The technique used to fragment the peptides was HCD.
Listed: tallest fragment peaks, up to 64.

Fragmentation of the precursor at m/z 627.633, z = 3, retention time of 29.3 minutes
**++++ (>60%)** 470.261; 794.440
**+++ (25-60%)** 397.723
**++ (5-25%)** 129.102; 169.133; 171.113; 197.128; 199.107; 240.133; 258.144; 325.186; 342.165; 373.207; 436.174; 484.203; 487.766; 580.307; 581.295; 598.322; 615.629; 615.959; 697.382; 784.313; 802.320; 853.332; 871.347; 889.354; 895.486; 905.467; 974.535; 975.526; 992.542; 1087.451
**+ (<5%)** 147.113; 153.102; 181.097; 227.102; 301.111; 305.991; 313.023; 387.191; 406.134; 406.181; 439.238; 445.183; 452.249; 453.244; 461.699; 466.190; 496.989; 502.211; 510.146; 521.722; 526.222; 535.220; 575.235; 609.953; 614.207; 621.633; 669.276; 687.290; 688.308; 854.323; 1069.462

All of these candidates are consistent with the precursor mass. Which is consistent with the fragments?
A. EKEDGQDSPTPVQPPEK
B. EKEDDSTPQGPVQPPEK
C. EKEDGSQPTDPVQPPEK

Best fit: A
How many b and y ions match? 17 for A, 11 for B and 11 for C.

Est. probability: 99%
Peak labels: y1-H2O 129.102, y1 147.113, int. PV-CO 169.133, int. PT-CO 171.113, int. PT-H2O 181.097, int. PV 197.128, int. PT 199.107, int. PE 227.102, b2-H2O 240.133, b2 258.144, int. DGQ 301.111, int. PVQ 325.186, y3 373.207, b3 387.191, y7++ 397.723, b8-H2O++ 436.174, y8-H2O++ 439.238, b8++ 445.183, y4-H2O 452.249, y4 470.261, b4-H2O 484.203, y9-H2O++ 487.766, b4 502.211, b10-H2O++ 535.220, y5-H2O 580.307, y5-NH3 581.295, y5 598.322, prec-H2O+++ 621.633, b6-H2O 669.276, b6 687.290, y6 697.382, b7-H2O 784.313, y7 794.440, b7 802.320, b8-H2O 871.347, b8 889.354, y8 895.486, y9-H2O 974.535, y9-NH3 975.526, y9 992.542, b10 1087.451